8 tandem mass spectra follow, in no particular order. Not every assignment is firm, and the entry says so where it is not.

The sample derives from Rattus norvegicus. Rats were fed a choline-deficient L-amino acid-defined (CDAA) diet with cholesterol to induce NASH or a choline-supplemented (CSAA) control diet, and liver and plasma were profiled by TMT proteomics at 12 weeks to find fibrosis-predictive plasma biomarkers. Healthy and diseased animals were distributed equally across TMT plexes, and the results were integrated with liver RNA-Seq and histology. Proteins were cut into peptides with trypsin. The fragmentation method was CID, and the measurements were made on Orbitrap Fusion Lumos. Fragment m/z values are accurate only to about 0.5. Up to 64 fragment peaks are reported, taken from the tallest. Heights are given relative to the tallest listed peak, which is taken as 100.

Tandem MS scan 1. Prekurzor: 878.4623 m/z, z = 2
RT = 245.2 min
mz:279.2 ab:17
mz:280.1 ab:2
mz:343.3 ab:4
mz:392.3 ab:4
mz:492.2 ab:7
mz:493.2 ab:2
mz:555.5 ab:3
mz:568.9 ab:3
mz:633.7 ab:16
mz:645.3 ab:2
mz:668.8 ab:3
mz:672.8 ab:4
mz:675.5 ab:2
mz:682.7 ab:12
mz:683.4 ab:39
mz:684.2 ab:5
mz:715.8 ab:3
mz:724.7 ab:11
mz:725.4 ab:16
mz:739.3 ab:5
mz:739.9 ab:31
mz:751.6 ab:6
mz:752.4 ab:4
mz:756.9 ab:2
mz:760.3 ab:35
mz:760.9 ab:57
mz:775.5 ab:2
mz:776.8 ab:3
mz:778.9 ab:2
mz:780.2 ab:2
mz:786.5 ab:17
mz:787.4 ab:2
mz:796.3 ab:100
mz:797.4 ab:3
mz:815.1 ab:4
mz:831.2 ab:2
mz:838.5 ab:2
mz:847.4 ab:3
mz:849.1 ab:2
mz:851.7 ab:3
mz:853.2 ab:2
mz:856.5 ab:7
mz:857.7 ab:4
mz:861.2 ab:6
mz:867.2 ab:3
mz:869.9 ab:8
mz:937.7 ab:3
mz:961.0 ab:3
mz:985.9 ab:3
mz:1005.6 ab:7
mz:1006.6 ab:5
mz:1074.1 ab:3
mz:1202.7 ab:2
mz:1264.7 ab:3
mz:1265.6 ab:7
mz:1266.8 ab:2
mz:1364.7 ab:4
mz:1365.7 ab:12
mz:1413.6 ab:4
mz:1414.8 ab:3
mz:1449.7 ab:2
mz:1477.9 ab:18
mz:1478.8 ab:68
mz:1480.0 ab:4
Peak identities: 279.2 [y(2)] | 392.3 [y(3)] | 1264.7 [y(11)] | 492.2 [b(2)] | 752.4 [b(4)] | 1005.6 [b(7)] | 1265.6 [b(9)] | 1364.7 [b(10)] | 1477.9 [b(11)] | 493.2 [b(2) isotope] | 1006.6 [b(7) isotope] | 1266.8 [b(9) isotope]
Sequence: [TMT6plex]-YVPYGPVMEVLPY [likely, 75%]

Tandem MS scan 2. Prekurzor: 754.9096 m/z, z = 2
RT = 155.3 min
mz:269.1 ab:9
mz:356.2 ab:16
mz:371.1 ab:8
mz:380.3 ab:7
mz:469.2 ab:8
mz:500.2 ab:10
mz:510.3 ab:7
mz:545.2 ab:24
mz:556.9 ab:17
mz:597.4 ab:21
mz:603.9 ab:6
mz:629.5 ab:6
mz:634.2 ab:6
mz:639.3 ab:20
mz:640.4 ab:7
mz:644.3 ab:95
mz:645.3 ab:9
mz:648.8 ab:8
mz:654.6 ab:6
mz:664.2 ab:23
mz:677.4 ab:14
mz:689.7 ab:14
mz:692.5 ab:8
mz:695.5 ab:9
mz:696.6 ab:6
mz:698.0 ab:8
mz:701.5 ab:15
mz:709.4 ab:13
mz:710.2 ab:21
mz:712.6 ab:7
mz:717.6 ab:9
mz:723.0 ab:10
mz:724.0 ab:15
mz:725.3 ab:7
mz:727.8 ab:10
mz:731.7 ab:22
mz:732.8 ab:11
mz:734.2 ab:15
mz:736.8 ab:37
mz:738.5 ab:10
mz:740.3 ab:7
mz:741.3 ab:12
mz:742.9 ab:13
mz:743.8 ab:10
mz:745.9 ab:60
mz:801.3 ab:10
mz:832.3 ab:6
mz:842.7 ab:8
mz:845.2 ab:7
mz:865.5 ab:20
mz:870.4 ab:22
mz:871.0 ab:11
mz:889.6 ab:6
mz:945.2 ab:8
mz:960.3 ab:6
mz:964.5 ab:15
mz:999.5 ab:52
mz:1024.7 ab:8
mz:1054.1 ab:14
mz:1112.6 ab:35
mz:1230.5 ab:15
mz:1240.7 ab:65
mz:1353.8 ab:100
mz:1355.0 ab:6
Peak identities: 269.1 [y(2)] | 510.3 [y(4)] | 639.3 [y(5)] | 865.5 [y(7)] | 964.5 [y(8)] | 545.2 [b(3)] | 644.3 [b(4)] | 741.3 [b(5)] | 870.4 [b(6)] | 999.5 [b(7)] | 1112.6 [b(8)] | 1240.7 [b(9)] | 1353.8 [b(10)] | 745.9 [p-H2O 2+] | 640.4 [y(5) isotope] | 645.3 [b(4) isotope]
Sequence: [TMT6plex]-SVEVPEELQLH [confident, 99%]

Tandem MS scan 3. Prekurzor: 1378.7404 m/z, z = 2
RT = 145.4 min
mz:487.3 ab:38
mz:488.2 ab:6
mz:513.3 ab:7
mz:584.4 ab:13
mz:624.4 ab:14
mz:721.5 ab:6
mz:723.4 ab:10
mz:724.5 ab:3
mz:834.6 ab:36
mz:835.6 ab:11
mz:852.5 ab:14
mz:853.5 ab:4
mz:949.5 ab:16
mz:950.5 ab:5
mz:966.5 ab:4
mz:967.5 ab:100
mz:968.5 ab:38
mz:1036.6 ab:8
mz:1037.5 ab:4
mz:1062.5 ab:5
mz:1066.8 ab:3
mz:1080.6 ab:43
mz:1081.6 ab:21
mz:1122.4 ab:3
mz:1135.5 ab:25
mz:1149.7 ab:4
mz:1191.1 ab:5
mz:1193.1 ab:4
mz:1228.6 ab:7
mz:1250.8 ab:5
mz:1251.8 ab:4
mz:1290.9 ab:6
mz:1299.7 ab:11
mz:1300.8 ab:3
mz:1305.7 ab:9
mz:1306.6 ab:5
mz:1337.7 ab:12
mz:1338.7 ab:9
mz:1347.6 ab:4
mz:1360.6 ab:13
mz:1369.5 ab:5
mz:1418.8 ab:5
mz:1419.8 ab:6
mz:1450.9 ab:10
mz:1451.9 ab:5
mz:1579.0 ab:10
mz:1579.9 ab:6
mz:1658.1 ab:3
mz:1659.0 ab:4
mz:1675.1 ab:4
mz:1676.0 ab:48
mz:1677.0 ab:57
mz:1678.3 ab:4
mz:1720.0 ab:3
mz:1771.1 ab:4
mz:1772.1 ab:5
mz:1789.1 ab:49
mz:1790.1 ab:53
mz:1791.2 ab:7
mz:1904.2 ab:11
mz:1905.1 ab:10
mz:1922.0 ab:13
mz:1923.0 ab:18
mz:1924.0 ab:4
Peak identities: 513.3 [y(2)] | 584.4 [y(3)] | 721.5 [y(4)] | 834.6 [y(5)] | 949.5 [y(6)] | 1036.6 [y(7)] | 1149.7 [y(8)] | 1250.8 [y(9)] | 1337.7 [y(10)] | 1450.9 [y(11)] | 1579.0 [y(13)] | 1676.0 [y(14)] | 1789.1 [y(15)] | 1904.2 [y(16)] | 1066.8 [y(18) 2+] | 1135.5 [y(19) 2+] | 487.3 [b(3)] | 624.4 [b(4)] | 723.4 [b(5)] | 852.5 [b(6)] | 967.5 [b(7)] | 1080.6 [b(8)] | 1305.7 [b(11)] | 1418.8 [b(12)] | 1720.0 [b(15)] | 1922.0 [b(17)] | 1658.1 [y(14)-H2O] | 1659.0 [y(14)-NH3] | 1771.1 [y(15)-H2O] | 1772.1 [y(15)-NH3] | 1062.5 [b(8)-H2O] | 1369.5 [p-H2O 2+] | 488.2 [b(3) isotope] | 724.5 [b(5) isotope] | 835.6 [y(5) isotope] | 853.5 [b(6) isotope] | 968.5 [b(7) isotope] | 1037.5 [y(7) isotope] | 1081.6 [b(8) isotope] | 1251.8 [y(9) isotope] | 1306.6 [b(11) isotope] | 1338.7 [y(10) isotope] | 1451.9 [y(11) isotope] | 1579.9 [y(13) isotope] | 1677.0 [y(14) isotope] | 1790.1 [y(15) isotope] | 1905.1 [y(16) isotope] | 1923.0 [b(17) isotope]
Sequence: [TMT6plex]-AADHVEDLPGALSTLSDLHAHK[TMT6plex] with an M+1 precursor [confident, 99%]

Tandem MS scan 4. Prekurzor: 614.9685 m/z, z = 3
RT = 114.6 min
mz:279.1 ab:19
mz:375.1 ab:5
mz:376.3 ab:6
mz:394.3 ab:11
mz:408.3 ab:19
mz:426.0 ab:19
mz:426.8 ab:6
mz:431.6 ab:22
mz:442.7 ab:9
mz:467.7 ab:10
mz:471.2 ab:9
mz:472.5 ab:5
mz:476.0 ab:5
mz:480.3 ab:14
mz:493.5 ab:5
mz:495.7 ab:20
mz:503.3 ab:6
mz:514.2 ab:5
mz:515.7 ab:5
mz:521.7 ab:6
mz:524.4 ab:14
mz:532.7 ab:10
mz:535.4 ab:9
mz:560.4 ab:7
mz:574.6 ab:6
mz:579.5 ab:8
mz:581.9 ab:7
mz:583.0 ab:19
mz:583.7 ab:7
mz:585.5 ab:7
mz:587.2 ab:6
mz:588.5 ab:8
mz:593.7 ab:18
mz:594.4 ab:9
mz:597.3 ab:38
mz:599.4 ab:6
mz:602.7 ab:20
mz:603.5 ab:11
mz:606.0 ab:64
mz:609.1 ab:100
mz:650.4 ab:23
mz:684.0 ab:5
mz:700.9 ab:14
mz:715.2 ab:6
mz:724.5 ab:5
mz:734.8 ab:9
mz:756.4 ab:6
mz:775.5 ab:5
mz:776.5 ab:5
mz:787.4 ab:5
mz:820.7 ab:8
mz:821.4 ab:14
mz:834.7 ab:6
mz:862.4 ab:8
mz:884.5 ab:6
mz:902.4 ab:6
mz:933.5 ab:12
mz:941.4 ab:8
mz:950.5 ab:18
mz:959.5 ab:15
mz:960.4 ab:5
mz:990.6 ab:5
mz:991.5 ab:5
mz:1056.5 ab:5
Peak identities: 375.1 [y(3)] | 503.3 [y(4)] | 650.4 [y(5)] | 787.4 [y(6)] | 394.3 [y(6) 2+] | 902.4 [y(7)] | 959.5 [y(8)] | 756.4 [b(4)] | 884.5 [b(5)] | 1056.5 [b(7)] | 597.3 [b(8) 2+] | 734.8 [b(10) 2+] | 535.4 [y(9)-H2O 2+] | 442.7 [y(7)-H2O 2+ or b(5) 2+] | 471.2 [b(6) 2+ or y(8)-H2O 2+] | 480.3 [b(2) or y(8) 2+] | 960.4 [y(8) isotope]
Sequence: [TMT6plex]-SYEFQGN[Deamidated]HFQVTR [confident, 99%]

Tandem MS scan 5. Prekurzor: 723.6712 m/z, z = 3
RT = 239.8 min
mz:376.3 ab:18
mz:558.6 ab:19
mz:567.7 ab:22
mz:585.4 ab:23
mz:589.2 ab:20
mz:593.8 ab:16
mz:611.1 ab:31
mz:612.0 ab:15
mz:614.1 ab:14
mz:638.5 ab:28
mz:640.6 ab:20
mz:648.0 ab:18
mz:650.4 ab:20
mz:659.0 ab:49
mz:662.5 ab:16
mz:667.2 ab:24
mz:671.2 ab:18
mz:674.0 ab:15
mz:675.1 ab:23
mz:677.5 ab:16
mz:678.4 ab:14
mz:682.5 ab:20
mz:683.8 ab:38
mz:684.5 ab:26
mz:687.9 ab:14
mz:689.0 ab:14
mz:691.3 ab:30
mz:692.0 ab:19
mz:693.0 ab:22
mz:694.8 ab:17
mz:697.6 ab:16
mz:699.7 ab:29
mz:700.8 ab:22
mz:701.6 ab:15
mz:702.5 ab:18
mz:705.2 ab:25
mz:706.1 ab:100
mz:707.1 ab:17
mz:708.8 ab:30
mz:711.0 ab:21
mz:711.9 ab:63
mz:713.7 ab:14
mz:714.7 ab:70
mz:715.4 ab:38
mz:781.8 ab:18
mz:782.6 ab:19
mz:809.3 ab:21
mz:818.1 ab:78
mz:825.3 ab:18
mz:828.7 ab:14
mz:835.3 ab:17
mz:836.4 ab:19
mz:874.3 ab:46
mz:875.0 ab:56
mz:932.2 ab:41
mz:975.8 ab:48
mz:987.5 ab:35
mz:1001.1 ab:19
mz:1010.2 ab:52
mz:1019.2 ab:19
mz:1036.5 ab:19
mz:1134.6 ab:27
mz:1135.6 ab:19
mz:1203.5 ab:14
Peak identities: 835.3 [y(8)] | 585.4 [b(3)] | 987.5 [b(7)] | 1134.6 [b(8)] | 611.1 [b(9) 2+] | 782.6 [b(12) 2+] | 818.1 [b(13) 2+] | 874.3 [b(14) 2+] | 932.2 [b(15) 2+] | 975.8 [b(16) 2+] | 1019.2 [b(17) 2+] | 682.5 [b(4)-H2O] | 659.0 [b(10)-H2O 2+] | 1010.2 [b(17)-H2O 2+] | 1135.6 [b(8) isotope]
Sequence: [TMT6plex]-LLEDGDDFSLNDALDSSN [probable, 90%]

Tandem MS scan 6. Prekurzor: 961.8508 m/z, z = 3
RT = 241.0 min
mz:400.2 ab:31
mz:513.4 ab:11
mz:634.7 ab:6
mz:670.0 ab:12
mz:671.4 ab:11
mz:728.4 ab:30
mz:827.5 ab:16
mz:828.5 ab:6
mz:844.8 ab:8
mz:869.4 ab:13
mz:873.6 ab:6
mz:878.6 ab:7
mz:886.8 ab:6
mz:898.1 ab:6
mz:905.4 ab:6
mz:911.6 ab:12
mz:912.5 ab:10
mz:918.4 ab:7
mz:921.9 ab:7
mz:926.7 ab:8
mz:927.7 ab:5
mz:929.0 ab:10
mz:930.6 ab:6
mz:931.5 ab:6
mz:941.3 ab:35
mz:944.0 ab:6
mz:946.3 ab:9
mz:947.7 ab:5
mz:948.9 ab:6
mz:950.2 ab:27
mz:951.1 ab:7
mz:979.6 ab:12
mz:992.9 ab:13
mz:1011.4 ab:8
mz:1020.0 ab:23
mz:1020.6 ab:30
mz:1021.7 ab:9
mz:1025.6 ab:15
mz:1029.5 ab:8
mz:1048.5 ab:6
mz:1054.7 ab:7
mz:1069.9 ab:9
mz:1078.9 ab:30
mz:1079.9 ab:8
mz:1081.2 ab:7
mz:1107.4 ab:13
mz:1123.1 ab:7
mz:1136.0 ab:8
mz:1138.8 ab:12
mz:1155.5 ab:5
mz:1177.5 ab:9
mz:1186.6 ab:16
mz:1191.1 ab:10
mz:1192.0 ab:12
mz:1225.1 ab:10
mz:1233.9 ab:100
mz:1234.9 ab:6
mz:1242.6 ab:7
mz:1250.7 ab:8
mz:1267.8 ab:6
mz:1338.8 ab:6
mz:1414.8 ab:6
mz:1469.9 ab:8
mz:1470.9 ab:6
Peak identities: 400.2 [y(3)] | 513.4 [y(4)] | 671.4 [y(6)] | 728.4 [y(7)] | 827.5 [y(8)] | 926.7 [y(9)] | 1414.8 [y(14)] | 873.6 [y(17) 2+] | 1025.6 [b(9)] | 1138.8 [b(10)] | 1267.8 [b(11)] | 1338.8 [b(12)] | 670.0 [b(12) 2+] | 1469.9 [b(13)] | 929.0 [b(17) 2+] | 979.6 [b(18) 2+] | 1078.9 [b(20) 2+] | 1107.4 [b(21) 2+] | 1186.6 [b(23) 2+] | 1250.7 [b(11)-NH3] | 1020.0 [b(19)-H2O 2+] | 1233.9 [b(24)-H2O 2+] | 828.5 [y(8) isotope] | 927.7 [y(9) isotope] | 1470.9 [b(13) isotope]
Sequence: [TMT6plex]-GAIGDVGIILEAMGTNDTVVGGTLPQR [probable, 90%]

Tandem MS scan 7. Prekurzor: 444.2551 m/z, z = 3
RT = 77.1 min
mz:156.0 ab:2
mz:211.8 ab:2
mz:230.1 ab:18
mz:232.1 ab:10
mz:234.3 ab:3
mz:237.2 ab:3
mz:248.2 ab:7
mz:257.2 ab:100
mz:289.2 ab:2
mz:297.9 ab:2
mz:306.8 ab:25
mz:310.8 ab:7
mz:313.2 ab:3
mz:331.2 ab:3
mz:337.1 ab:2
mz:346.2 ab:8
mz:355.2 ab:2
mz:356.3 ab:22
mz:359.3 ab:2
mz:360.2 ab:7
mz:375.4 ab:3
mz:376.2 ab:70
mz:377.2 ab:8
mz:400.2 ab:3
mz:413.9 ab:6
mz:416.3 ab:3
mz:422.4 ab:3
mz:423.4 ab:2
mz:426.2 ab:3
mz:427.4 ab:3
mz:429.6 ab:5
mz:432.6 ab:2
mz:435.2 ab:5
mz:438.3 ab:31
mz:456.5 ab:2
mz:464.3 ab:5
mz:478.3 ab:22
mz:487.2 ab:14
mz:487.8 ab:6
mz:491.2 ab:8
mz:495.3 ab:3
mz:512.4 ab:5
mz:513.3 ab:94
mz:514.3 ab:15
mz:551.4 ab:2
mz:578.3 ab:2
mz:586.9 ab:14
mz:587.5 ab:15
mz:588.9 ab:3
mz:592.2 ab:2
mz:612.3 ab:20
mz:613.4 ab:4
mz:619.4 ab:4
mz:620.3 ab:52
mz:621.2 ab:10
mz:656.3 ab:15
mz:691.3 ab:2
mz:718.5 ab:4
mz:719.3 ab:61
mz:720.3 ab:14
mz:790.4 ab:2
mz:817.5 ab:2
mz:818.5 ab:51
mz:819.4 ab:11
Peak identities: 376.2 [y(1)] | 513.3 [y(2)] | 257.2 [y(2) 2+] | 612.3 [y(3)] | 306.8 [y(3) 2+] | 356.3 [y(4) 2+] | 331.2 [b(1)] | 491.2 [b(2)] | 620.3 [b(3)] | 719.3 [b(4)] | 360.2 [b(4) 2+] | 818.5 [b(5)] | 478.3 [b(6) 2+] | 495.3 [y(2)-H2O] | 438.3 [p-H2O 3+] | 377.2 [y(1) isotope] | 514.3 [y(2) isotope] | 613.4 [y(3) isotope] | 621.2 [b(3) isotope] | 720.3 [b(4) isotope] | 819.4 [b(5) isotope]
Sequence: [TMT6plex]-TC[Carbamidomethyl]EVVHK[TMT6plex] [confident, 99%]

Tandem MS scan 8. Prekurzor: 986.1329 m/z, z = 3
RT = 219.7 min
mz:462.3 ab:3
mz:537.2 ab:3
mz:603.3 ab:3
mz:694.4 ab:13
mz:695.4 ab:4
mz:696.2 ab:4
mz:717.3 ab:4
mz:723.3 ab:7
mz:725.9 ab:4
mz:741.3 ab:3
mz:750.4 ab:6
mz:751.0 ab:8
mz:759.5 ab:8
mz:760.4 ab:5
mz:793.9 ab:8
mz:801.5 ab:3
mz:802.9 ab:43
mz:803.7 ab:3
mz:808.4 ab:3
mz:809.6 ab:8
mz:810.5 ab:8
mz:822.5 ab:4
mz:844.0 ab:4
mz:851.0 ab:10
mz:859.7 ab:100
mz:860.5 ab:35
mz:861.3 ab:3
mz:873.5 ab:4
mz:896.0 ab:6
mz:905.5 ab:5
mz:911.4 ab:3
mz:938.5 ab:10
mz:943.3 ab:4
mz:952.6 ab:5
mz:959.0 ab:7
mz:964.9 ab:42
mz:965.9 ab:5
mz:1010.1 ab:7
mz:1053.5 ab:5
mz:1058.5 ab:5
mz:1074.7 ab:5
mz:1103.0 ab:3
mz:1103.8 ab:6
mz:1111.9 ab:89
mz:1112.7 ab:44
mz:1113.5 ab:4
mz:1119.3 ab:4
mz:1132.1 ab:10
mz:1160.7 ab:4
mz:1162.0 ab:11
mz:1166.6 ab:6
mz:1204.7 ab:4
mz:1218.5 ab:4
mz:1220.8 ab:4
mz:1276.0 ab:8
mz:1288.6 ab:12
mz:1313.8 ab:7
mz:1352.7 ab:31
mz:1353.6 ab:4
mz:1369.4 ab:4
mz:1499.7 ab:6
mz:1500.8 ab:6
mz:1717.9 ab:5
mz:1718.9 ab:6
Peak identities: 694.4 [y(4)] | 809.6 [y(5)] | 938.5 [y(6)] | 1053.5 [y(7)] | 1166.6 [y(8)] | 1313.8 [y(9)] | 802.9 [y(12) 2+] | 603.3 [b(3)] | 1352.7 [b(9)] | 822.5 [b(12) 2+] | 896.0 [b(13) 2+] | 952.6 [b(14) 2+] | 1010.1 [b(15) 2+] | 1074.7 [b(16) 2+] | 1132.1 [b(17) 2+] | 1160.7 [b(18) 2+] | 695.4 [y(4) isotope] | 1353.6 [b(9) isotope]
Sequence: [TMT6plex]-EFPNPEM[Oxidation]FDPGHFLDEN[Deamidated]GNFK[TMT6plex] [probable, 95%]